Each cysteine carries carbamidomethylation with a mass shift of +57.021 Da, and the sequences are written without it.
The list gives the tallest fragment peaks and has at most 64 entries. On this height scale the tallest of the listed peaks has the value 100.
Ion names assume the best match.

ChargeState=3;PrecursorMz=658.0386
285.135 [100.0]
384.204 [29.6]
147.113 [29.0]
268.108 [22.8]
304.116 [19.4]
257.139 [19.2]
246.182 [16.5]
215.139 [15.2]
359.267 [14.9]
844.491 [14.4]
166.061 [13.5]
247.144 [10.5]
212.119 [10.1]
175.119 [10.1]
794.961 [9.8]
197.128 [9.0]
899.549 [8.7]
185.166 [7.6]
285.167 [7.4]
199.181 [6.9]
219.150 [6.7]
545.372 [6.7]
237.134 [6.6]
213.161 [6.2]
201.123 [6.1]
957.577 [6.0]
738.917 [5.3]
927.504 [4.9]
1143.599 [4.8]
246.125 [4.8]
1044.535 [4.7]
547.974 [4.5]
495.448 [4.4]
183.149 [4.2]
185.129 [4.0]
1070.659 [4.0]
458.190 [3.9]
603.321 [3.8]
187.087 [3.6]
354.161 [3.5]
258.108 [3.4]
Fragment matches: 147.11 is y1 +K | 246.18 is y2 +V | 359.27 is y3 +L | 545.37 is y5 +SV | 794.96 is y14(2+) | 844.49 is y15(2+) +V | 285.14 is b2 +FH | 384.20 is b3 +V | 257.14 is a2 | 185.17 is int VL-CO | 213.16 is int VL | 237.13 is int HV
Shortlist:
#1 FHVLVANRDFIDSVLVK (confidence 90%)
Mods: none; Molecular formula: C92H146N24O24; Error: -0.1 ppm; Taxon: Bos taurus; Precursor neutral mass: 1971.094 Da

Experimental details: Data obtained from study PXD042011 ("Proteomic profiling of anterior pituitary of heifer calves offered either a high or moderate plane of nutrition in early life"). Taxonomy: Bos taurus. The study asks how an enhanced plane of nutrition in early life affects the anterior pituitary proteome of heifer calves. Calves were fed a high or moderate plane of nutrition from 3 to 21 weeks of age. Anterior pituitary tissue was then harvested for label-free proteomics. Sample conditions: material: anterior pituitary; time: 21 weeks of age. Digestion enzyme: trypsin. Setup: Q Exactive HF, HCD.